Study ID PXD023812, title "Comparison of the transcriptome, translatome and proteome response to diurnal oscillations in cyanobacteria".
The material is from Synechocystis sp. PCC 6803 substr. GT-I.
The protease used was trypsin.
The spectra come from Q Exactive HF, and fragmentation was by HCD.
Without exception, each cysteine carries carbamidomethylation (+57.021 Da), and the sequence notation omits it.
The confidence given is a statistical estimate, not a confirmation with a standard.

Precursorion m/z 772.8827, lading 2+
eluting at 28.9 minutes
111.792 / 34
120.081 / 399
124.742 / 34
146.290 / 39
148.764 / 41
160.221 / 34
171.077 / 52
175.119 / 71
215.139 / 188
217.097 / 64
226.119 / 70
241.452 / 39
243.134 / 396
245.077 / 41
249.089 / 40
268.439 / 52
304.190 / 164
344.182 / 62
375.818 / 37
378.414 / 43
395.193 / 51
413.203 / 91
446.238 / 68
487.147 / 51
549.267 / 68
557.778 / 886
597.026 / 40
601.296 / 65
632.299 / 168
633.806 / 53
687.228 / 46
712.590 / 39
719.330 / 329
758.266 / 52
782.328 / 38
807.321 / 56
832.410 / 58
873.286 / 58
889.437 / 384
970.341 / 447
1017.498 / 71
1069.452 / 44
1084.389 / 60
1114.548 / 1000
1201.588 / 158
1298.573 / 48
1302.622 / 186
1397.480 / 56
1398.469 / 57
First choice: LETSPQGLSGEEAAR - confident
PTMs: none
Chemical formula: C63H105N19O26
Cleavages seen: 10 of 14
Protein match: Zinc exporter (ziaA, P73273)
Protein positions: 29-43
Species: Synechocystis sp.
Fragment assignments:
175.119 → y1
215.139 → a2
226.119 → int PQ
243.134 → b2
344.182 → b3
413.203 → b4-H2O
446.238 → y4
549.267 → y11-NH3++
557.778 → y11++
601.296 → y12++
632.299 → y6
719.330 → y7
832.410 → y8
889.437 → y9
1017.498 → y10
1114.548 → y11
1201.588 → y12
1302.622 → y13